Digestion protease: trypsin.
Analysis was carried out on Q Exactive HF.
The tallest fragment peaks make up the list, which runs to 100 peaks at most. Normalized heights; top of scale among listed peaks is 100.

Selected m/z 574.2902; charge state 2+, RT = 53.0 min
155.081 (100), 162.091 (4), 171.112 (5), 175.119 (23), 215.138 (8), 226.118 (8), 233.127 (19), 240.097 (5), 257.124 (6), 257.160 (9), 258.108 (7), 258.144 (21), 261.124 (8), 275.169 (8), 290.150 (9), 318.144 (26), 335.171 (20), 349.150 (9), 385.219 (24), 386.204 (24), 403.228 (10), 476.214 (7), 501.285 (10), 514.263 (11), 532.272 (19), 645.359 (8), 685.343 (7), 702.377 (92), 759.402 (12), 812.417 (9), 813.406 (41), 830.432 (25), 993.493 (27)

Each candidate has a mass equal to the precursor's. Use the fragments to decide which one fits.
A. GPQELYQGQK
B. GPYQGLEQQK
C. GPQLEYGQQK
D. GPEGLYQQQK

Answer: B
Matches (b and y ions) = 3 for A, 9 for B, 4 for C and 4 for D.

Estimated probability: 99%
Annotated peaks: b(2) 155.081, int(GL) 171.112, int(PY-CO) 233.127, int(EQ-H2O) 240.097, int(QQ) 257.124, y(2)-H2O 257.160, int(EQ) 258.108, y(2)-NH3 258.144, int(PY) 261.124, y(2) 275.169, a(3) 290.150, b(3) 318.144, int(YQG) 349.150, y(3)-H2O 385.219, y(3)-NH3 386.204, y(3) 403.228, y(4)-H2O 514.263, y(4) 532.272, y(5) 645.359, y(6)-NH3 685.343, y(6) 702.377, y(7)-H2O 812.417, y(7)-NH3 813.406, y(7) 830.432, y(8) 993.493